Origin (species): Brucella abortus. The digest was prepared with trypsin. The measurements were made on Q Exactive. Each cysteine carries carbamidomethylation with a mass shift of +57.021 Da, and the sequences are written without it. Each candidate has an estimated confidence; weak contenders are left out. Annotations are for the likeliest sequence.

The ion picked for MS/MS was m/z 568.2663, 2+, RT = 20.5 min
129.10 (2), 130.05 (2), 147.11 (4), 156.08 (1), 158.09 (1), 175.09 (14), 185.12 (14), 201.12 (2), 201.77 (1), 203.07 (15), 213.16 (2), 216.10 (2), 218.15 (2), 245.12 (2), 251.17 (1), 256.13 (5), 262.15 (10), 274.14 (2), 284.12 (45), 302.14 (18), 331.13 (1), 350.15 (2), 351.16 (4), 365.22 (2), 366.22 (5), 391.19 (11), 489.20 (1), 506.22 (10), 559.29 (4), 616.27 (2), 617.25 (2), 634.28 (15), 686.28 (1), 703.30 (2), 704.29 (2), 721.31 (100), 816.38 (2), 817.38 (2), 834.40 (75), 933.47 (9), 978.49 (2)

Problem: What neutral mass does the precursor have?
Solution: 1134.518 Da, which is the difference m/z − 1.00728 multiplied by 2.

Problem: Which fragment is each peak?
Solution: 262.15 y2+, 391.19 y3+, 506.22 y4+, 634.28 y5+, 721.31 y6+, 834.40 y7+, 933.47 y8+, 203.07 b2+, 302.14 b3+, 158.09 y1-NH3+, 245.12 y2-NH3+, 489.20 y4-NH3+, 616.27 y5-H2O+, 617.25 y5-NH3+, 703.30 y6-H2O+, 704.29 y6-NH3+, 816.38 y7-H2O+, 817.38 y7-NH3+, 284.12 b3-H2O+, 274.14 a3+, 201.12 internal-IS, 213.16 internal-VI, 216.10 internal-SQ, 331.13 internal-SQD

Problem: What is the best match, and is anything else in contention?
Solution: DSVISQDESR (99%)

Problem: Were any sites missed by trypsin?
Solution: None present.

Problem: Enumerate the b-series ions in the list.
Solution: b2 and b3.

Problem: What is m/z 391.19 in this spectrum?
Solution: It is y3+ at m/z 391.19: the last 3 residues (ESR), charge 1+.